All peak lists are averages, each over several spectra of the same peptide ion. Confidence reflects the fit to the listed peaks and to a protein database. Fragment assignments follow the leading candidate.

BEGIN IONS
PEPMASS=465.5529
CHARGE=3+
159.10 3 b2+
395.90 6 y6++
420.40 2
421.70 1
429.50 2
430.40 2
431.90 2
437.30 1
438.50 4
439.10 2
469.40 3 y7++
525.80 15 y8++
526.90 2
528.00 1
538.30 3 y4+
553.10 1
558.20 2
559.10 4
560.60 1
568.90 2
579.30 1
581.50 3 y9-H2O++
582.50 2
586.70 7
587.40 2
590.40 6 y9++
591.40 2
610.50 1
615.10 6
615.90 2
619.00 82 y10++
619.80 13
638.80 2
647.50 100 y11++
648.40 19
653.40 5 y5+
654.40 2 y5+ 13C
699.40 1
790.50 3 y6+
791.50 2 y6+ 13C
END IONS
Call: TGGEIFHDMM[+15.9949]LK (55%) / TGGEIFHDM[+15.9949]MLK (45%)
Localization is not certain.
Source protein: Acetolactate synthase, mitochondrial (ilv1, P36620)
Species: Schizosaccharomyces pombe

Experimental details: Derived from Schizosaccharomyces pombe. Spectra were acquired by CID fragmentation. Fragment m/z values are accurate only to about 0.5.